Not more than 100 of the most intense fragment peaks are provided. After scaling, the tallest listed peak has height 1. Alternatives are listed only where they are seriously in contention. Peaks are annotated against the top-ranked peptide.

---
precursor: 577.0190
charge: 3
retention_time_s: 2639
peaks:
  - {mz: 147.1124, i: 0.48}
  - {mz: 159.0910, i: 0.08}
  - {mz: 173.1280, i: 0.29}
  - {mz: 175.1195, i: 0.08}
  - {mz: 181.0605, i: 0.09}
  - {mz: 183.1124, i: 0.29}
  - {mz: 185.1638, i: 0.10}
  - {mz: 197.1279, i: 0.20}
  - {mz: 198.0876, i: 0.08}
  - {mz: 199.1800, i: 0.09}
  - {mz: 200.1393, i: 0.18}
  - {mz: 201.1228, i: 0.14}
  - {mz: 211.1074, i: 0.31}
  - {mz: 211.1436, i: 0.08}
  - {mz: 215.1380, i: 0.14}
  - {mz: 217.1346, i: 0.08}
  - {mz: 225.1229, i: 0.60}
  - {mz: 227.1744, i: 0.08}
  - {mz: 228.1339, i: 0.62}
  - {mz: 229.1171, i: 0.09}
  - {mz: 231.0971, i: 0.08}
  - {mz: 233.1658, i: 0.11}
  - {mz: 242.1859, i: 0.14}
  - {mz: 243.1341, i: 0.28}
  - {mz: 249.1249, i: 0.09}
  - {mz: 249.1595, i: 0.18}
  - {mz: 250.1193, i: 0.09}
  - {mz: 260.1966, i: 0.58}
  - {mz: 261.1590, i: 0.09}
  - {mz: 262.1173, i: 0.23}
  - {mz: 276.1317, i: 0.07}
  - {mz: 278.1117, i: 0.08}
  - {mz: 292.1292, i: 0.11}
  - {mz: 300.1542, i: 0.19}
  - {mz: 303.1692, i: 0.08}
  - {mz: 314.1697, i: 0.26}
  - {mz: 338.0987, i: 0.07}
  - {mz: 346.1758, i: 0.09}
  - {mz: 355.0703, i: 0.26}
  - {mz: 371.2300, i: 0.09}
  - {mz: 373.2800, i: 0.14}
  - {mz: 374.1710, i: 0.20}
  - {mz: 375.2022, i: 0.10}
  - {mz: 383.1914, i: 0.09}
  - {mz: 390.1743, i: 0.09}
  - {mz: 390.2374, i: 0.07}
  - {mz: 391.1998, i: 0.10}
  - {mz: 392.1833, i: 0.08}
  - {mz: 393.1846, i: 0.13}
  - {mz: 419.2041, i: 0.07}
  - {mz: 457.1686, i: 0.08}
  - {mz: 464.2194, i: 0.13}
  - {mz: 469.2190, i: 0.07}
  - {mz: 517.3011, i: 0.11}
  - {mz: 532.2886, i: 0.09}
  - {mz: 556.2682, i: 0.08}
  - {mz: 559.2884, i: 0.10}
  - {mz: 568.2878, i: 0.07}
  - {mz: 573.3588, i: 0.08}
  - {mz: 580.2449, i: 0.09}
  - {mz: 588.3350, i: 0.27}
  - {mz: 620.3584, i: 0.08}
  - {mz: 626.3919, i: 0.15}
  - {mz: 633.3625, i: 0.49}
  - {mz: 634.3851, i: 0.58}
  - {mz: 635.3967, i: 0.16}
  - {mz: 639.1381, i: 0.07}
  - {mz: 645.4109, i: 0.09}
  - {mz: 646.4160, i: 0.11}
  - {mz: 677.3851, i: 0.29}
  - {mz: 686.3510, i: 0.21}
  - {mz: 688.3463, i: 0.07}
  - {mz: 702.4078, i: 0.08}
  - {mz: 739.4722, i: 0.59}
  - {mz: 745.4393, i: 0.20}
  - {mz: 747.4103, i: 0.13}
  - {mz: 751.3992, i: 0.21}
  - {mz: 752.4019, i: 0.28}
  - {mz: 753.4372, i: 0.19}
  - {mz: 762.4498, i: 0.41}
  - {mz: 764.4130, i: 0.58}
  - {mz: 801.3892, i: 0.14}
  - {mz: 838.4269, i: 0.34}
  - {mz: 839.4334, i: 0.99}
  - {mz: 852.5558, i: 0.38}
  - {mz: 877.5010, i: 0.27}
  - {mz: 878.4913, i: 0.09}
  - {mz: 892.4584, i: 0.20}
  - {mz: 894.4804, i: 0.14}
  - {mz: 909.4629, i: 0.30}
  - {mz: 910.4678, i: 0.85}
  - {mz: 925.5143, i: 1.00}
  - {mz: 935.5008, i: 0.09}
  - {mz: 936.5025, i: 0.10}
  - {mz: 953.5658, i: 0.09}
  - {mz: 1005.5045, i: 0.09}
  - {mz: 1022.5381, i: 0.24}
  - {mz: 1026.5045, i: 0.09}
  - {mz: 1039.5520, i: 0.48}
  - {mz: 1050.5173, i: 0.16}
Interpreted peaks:
* 147.1124 = y1
* 260.1966 = y2
* 620.3584 = y6
* 677.3851 = y7
* 764.4130 = y8
* 877.5010 = y9
* 626.3919 = b6
* 739.4722 = b7
* 852.5558 = b8
* 634.3851 = b13^2+
* 242.1859 = y2-18
Peptide candidates:
#1 KPLLSSIILSGGTTTLK - very high
Formula: C78H141N19O24
Precursor error: -2.6 ppm
Bonds covered: 9 of 16
From protein: Centractin (ARP1, P38696)
Residues: 301-317
Protein's organism: Saccharomyces cerevisiae
Observed mass: 1728.035 Da

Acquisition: Sample origin: Saccharomyces cerevisiae. Sample details: method: Orbitrap Fusion Lumos, C-terminal FLAG tag dataset. The digest was prepared with trypsin.